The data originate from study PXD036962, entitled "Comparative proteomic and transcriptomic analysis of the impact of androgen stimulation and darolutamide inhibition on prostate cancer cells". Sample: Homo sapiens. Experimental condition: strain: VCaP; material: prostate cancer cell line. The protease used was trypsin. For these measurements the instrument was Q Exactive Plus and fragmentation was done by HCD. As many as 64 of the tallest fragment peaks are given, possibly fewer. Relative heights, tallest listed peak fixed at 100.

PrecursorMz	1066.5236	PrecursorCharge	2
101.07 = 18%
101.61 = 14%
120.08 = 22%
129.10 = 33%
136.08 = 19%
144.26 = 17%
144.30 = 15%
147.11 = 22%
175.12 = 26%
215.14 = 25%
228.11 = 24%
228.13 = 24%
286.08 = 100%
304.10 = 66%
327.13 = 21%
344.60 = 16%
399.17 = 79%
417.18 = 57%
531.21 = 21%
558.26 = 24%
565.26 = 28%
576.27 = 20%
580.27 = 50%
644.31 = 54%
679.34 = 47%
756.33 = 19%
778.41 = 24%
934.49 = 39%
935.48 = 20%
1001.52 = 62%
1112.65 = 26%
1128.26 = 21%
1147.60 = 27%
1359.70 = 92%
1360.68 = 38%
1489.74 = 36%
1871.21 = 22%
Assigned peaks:
m/z 147.11: y1
m/z 580.27: y5
m/z 679.34: y6
m/z 778.41: y7
m/z 934.49: y9
m/z 1147.60: y11
m/z 1359.70: y13
m/z 304.10: b3
m/z 417.18: b4
m/z 531.21: b5
m/z 644.31: b6
m/z 129.10: y1-H2O
m/z 286.08: b3-H2O
m/z 399.17: b4-H2O
m/z 756.33: b7-NH3
m/z 228.13: internal LN
m/z 327.13: internal PDN
m/z 120.08: Imm-F
Hits:
* [+27.9949]-GMSLNLEPDNVGVVVFGNDK: probable
PTMs: formylation on the N-terminus | Mass error: +3.3 ppm | Explained intensity: 63% | Protein: ATP synthase F(1) complex subunit alpha, mitochondrial (ATP5F1A, P25705) | Position in protein: 104-123